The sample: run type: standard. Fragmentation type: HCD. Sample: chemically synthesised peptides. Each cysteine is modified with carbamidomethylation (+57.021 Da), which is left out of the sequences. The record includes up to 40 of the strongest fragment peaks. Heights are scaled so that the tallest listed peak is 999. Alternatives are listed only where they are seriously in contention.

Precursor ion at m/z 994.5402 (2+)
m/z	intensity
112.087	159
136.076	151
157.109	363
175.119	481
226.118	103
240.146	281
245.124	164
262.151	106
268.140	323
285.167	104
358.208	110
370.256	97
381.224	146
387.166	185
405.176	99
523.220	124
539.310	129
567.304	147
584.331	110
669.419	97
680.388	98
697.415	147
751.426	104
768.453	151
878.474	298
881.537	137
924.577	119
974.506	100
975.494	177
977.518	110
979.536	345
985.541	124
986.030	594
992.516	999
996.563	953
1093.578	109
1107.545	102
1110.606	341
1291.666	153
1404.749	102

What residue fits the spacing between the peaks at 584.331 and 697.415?
The gap comes to 113.084. The residue that fits is leucine or isoleucine (L/I), residue mass 113.084.

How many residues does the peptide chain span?
The peptide has 17 residues.

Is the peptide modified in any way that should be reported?
No, none.

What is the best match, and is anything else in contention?
RQLWLALDNPGYSVLSR 99%

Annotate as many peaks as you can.
112.087 imm R-NH3, 136.076 imm Y, 157.109 y1-H2O, 175.119 y1, 245.124 y2-NH3, 262.151 y2, 268.140 b2-NH3, 285.167 b2, 358.208 y3-NH3, 370.256 a3, 381.224 b3-NH3, 405.176 int. PGYS, 567.304 b4-NH3, 584.331 b4, 669.419 a5, 680.388 b5-NH3, 697.415 b5, 751.426 b6-NH3, 768.453 b6, 878.474 y8, 881.537 b7, 974.506 y9-H2O, 975.494 y9-NH3, 979.536 b8-NH3, 985.541 precursor-H2O²⁺, 986.030 precursor-NH3²⁺, 992.516 y9, 996.563 b8, 1093.578 b9-NH3, 1107.545 y10, 1110.606 b9, 1291.666 y12, 1404.749 y13

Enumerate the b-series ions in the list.
b2, b4, b5, b6, b7, b8 and b9.

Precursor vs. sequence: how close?
The deviation from the calculated m/z of 994.5392 is +1.0 ppm.